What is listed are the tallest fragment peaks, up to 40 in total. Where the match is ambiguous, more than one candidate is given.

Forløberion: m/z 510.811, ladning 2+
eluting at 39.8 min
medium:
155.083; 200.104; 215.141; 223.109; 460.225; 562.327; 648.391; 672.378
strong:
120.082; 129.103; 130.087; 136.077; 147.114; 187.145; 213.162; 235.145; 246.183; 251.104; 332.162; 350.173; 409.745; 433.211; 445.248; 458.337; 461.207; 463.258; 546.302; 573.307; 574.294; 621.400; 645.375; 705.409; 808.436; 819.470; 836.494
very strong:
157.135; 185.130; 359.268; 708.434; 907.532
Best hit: IAQSYVLVK
Confidence: 99%
Calculated monoisotopic mass: 1019.6015 Da | Cleavages seen: 8 of 8 | Protein: Signal recognition particle subunit SRP68 (SRP68, Q9UHB9) | Protein positions: 469-477 | Organism: Homo sapiens | Observed mass: 1019.607 Da | Order not fixed by the main ion series: none
What each peak is: y1-18 = 129.103, y1-17 = 130.087, imm. Y = 136.077, y1 = 147.114, a2 = 157.135, b2 = 185.130, int. AQ = 200.104, int. VL = 213.162, int. SY-28 = 223.109, y2 = 246.183, int. SY = 251.104, int. SYV-18 = 332.162, int. SYV = 350.173, y3 = 359.268, y7-18^2+ = 409.745, y4 = 458.337, int. SYVL = 463.258, y5 = 621.400, y6 = 708.434, y7-17 = 819.470, y7 = 836.494, y8 = 907.532

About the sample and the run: The sample is from Homo sapiens. How were the ions fragmented? By HCD.